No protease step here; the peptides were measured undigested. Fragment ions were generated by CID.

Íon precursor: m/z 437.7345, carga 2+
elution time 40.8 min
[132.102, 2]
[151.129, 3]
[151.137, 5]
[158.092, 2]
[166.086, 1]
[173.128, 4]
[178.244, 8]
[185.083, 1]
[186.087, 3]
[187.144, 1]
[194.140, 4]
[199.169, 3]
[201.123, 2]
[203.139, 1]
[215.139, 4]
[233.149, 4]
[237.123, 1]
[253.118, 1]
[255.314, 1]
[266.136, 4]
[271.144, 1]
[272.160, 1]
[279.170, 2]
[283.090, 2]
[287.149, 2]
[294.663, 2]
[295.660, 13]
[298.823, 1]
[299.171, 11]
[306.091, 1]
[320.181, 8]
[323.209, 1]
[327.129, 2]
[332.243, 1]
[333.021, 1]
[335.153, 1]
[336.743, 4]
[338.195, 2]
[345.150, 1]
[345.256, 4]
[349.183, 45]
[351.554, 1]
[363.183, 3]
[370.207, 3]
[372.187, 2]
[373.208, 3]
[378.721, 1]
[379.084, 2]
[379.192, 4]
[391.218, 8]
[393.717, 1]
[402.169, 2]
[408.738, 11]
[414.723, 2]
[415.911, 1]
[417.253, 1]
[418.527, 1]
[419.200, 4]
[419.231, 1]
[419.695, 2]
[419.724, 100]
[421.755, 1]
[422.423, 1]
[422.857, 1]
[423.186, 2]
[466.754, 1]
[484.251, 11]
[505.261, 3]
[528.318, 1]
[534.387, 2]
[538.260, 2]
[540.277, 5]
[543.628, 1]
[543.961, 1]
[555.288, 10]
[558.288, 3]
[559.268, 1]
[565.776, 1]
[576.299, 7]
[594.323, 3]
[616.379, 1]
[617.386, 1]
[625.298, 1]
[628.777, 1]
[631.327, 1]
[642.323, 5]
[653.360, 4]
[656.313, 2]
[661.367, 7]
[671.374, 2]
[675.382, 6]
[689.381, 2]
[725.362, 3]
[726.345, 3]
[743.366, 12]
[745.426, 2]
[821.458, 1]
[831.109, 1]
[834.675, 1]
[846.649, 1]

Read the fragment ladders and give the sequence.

The precursor's neutral mass is 873.454 Da, given m/z 437.7345 and charge 2+.

y ions: C-terminus first, starting mass water plus a proton (19.018):
y1 132.102: +113.084 = L/I
y2 233.149: +101.047 = T
y3 320.181: +87.032 = S
y4 391.218: +71.037 = A
y5 505.261: +114.043 = N
y6 576.299: +71.038 = A
y7 689.381: +113.082 = L/I
Subtract the last y ion from the whole peptide (MH+): 185.08 = maybe A + N, or G + Q; order not shown

The b series is read from the N-terminus and starts from a proton (1.007):
b2 186.087: +185.080 = maybe A + N, or G + Q; order not shown
b3 299.171: +113.084 = L/I
b4 370.207: +71.036 = A
b5 484.251: +114.044 = N
b6 555.288: +71.037 = A
b7 642.323: +87.035 = S
b8 743.366: +101.043 = T
From the last b ion to the whole peptide (MH+ - H2O): 113.09 = L/I

That gives (185.080 Da)LANASTL; these steps do not settle the rest. Mass does not tell L from I, so L stands for either.

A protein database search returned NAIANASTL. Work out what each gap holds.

- NA: calculated 185.080, observed 185.080
Its calculated mass is 873.456 Da, and the precursor gives 873.454.

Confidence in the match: very strong, 99%
Identified fragments:
m/z 132.102: y1
m/z 233.149: y2
m/z 320.181: y3
m/z 391.218: y4
m/z 505.261: y5
m/z 576.299: y6
m/z 689.381: y7
m/z 186.087: b2
m/z 299.171: b3
m/z 370.207: b4
m/z 484.251: b5
m/z 555.288: b6
m/z 642.323: b7
m/z 743.366: b8
m/z 215.139: y2-18
m/z 373.208: y4-18
m/z 558.288: y6-18
m/z 559.268: y6-17
m/z 671.374: y7-18
m/z 538.260: b6-17
m/z 625.298: b7-17
m/z 725.362: b8-18
m/z 726.345: b8-17
m/z 158.092: a2